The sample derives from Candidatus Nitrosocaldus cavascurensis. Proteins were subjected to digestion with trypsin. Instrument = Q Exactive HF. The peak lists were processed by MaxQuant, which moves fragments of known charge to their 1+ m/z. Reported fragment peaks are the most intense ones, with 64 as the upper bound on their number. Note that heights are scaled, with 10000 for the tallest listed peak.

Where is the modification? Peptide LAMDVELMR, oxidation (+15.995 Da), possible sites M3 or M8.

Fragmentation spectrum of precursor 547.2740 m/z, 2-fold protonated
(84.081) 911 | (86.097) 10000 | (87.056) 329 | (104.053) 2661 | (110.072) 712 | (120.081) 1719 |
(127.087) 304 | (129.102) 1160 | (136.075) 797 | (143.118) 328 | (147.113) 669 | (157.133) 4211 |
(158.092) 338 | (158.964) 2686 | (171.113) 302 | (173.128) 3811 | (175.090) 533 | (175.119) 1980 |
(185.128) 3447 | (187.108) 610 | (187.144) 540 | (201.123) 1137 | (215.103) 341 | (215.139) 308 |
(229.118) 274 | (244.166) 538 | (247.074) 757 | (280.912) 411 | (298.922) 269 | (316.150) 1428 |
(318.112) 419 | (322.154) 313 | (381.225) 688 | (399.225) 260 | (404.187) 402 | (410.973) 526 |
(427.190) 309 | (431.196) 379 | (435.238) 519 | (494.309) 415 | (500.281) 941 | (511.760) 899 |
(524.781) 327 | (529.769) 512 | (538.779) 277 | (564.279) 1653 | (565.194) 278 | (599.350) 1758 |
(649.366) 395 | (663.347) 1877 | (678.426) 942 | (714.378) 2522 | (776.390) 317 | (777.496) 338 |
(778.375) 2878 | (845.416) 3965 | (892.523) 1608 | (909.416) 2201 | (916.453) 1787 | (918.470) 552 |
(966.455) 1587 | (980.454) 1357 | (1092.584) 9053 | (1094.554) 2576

It is M8, and not M3, that fits y4 at 564.279, y5 at 663.347 and y6 at 778.375. Localized to M8: LAMDVELM(ox)R.

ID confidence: 99%
Interpreted peaks: 86.097 (L/I immonium) | 104.053 (M immonium) | 157.133 (a2) | 158.092 (y1-NH3) | 175.119 (y1) | 185.128 (b2) | 318.112 (AMD internal) | 322.154 (y2) | 431.196 (b4) | 435.238 (y3) | 500.281 (y4-CH4SO) | 564.279 (y4) | 599.350 (y5-CH4SO) | 663.347 (y5) | 714.378 (y6-CH4SO) | 778.375 (y6) | 845.416 (y7-CH4SO) | 909.416 (y7) | 916.453 (y8-CH4SO) | 980.454 (y8)